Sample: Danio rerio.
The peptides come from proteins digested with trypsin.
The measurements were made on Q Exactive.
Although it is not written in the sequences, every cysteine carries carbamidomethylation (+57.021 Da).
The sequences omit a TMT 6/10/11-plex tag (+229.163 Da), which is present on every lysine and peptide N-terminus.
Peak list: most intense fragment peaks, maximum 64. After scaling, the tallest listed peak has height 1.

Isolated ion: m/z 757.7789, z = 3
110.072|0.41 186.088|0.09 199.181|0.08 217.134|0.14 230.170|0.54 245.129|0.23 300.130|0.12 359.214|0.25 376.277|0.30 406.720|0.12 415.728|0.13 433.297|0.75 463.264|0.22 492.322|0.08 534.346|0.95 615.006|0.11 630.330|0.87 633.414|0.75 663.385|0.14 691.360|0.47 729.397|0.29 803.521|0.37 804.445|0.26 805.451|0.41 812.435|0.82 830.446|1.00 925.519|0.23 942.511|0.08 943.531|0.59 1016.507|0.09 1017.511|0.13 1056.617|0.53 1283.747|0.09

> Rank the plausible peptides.
- EVGDVTILINNAGIVTGK 0.99

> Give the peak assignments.
int. NA (186.088), tag ion (230.170), int. NNA (300.130), b1 (359.214), y1 (376.277), y2 (433.297), y3 (534.346), b4 (630.330), y4 (633.414), b5 (729.397), y6 (803.521), b6-H2O (812.435), b6 (830.446), b7-H2O (925.519), b7 (943.531), b8 (1056.617), b10 (1283.747)